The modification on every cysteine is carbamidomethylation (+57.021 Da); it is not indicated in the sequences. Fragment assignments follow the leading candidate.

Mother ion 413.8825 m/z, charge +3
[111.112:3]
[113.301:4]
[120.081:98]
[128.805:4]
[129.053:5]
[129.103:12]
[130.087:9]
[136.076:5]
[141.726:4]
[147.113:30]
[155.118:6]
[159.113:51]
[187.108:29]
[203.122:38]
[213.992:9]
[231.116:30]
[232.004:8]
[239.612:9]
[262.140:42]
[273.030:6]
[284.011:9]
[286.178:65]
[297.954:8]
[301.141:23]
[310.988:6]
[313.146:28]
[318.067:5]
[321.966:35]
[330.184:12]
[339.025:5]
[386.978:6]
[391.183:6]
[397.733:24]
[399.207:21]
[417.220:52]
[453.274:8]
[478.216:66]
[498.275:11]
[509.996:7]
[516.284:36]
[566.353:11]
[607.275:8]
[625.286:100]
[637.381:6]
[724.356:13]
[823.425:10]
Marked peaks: 120.081 [F immonium]; 129.103 [y1-H2O]; 130.087 [y1-NH3]; 147.113 [y1]; 159.113 [a2]; 187.108 [b2]; 203.122 [int VM-CO]; 231.116 [int VM]; 239.612 [y4++]; 262.140 [y2]; 286.178 [b3]; 313.146 [y5++]; 330.184 [int VVM]; 391.183 [y3]; 399.207 [b4-H2O]; 417.220 [b4]; 478.216 [y4]; 498.275 [b5-H2O]; 516.284 [b5]; 607.275 [y5-H2O]; 625.286 [y5]; 724.356 [y6]; 823.425 [y7]
Matches:
#1 SVVMVVFSEDK (near certain, 99%)
Modified residues: none; Formula: C55H90N12O18S; Measured neutral mass: 1238.626 Da

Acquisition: The sample comes from Homo sapiens. The protease here was trypsin. Fragmentation was done with HCD.